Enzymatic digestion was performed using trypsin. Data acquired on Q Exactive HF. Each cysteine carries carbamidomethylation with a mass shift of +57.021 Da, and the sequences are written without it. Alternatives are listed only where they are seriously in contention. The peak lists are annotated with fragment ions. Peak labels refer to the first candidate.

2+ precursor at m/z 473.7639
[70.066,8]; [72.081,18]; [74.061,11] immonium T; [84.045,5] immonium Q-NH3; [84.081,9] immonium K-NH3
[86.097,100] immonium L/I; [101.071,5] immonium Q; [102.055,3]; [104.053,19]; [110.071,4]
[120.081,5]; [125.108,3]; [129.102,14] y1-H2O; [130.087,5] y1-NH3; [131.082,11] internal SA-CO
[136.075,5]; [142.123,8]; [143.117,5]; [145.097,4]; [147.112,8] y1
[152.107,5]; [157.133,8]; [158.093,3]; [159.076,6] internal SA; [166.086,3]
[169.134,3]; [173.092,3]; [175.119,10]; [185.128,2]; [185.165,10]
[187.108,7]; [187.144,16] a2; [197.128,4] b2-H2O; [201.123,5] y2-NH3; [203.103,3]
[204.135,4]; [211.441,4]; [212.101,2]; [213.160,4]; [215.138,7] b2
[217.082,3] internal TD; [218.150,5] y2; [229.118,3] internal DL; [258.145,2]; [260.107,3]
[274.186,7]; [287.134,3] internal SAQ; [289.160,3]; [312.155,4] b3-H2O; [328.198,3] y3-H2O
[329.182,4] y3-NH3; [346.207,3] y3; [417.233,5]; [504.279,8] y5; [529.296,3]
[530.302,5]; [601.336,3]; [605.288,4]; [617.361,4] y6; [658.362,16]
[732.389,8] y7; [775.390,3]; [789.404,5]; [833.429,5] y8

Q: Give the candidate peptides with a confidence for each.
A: LTDLSAQAK
Certainty: very high, 99%

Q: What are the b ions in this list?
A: b2.

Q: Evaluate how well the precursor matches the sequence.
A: Error in ppm: +0.1 (calculated m/z 473.7638).

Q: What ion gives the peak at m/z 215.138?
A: The ion observed at m/z 215.138 is b2. It represents the first 2 residues (LT), charge 1+.